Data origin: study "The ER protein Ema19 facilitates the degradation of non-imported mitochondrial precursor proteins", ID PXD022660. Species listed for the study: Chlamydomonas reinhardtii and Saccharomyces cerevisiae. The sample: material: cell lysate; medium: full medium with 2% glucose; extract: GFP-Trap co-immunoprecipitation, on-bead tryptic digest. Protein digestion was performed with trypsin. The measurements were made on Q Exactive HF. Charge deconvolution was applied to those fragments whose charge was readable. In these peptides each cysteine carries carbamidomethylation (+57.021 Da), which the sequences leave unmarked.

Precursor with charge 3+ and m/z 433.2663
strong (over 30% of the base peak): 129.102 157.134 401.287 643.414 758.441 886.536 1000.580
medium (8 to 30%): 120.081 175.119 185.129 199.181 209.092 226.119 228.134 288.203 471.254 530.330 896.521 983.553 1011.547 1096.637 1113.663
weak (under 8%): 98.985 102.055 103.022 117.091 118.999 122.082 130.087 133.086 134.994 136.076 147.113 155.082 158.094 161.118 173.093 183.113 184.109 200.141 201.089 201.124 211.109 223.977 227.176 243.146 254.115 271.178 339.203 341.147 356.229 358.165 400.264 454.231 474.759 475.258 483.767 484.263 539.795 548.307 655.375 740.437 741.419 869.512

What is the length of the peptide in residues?
The peptide has 11 residues.

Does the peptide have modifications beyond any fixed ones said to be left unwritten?
The answer is no.

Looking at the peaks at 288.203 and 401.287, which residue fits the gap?
Between the peaks lies a gap of 113.084, matching leucine or isoleucine (L/I), for which the residue mass is 113.084.

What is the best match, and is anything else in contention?
ALLNKDLEIIR, probability 99%

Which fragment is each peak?
a2+ at 157.134, y6+ at 758.441, y7+ at 886.536, y5+ at 643.414, y8+ at 1000.580, y3+ at 401.287, y4+ at 530.330, b2+ at 185.129, y1+ at 175.119, y2+ at 288.203, y9+ at 1113.663, y9-NH3+ at 1096.637, int(LN) at 228.134, int(LL-CO) at 199.181, y8-NH3+ at 983.553, int(LNKD) at 471.254, int(NK) at 243.146, immonium E at 102.055, b6+ at 655.375, y7-NH3+ at 869.512, y2-NH3+ at 271.178, int(LL) at 227.176, int(LN-CO) at 200.141, y6-H2O+ at 740.437, y1-NH3+ at 158.094, int(LNK) at 356.229, y6-NH3+ at 741.419